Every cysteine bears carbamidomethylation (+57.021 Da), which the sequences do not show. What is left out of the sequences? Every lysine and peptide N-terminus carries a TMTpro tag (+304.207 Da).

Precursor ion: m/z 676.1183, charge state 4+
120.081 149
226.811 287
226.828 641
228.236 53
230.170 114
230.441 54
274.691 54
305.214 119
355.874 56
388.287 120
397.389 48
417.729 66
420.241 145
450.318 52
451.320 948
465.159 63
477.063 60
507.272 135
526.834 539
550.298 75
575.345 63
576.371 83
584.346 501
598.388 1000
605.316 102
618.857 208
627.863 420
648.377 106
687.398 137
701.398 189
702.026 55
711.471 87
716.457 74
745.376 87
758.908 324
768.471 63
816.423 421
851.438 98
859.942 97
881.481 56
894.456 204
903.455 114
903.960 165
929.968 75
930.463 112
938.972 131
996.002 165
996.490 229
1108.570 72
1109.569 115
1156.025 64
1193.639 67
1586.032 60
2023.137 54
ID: DSLKDSFDDSSANLFK
Estimated probability: 99%
Modifications: only the fixed ones; Monoisotopic mass: 2700.4428 Da; Precursor error: +0.5 ppm; Matched intensity: 67%; Bond coverage: 14 of 15; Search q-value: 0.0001; Order not shown by the fragments: L3-K4
Fragment matches:
120.081 149 "F immonium"
226.811 287 "none"
226.828 641 "none"
228.236 53 "none"
230.170 114 "none"
230.441 54 "none"
274.691 54 "none"
305.214 119 "whole tag"
355.874 56 "none"
388.287 120 "none"
397.389 48 "none"
417.729 66 "none"
420.241 145 "b1"
450.318 52 "none"
451.320 948 "y1"
465.159 63 "int DSFD"
477.063 60 "none"
507.272 135 "b2"
526.834 539 "b4++"
550.298 75 "none"
575.345 63 "b5-H2O++"
576.371 83 "none"
584.346 501 "b5++"
598.388 1000 "y2"
605.316 102 "none"
618.857 208 "b6-H2O++"
627.863 420 "b6++"
648.377 106 "none"
687.398 137 "none"
701.398 189 "b7++"
702.026 55 "none"
711.471 87 "y3"
716.457 74 "none"
745.376 87 "none"
758.908 324 "b8++"
768.471 63 "none"
816.423 421 "b9++"
851.438 98 "none"
859.942 97 "b10++"
881.481 56 "none"
894.456 204 "b11-H2O++"
903.455 114 "b11++"
903.960 165 "b11++ M+1"
929.968 75 "b12-H2O++"
930.463 112 "b12-NH3++"
938.972 131 "b12++"
996.002 165 "b13++"
996.490 229 "none"
1108.570 72 "none"
1109.569 115 "none"
1156.025 64 "none"
1193.639 67 "none"
1586.032 60 "none"
2023.137 54 "none"

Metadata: Protein digestion was performed with trypsin. For these measurements the instrument was Orbitrap Fusion Lumos.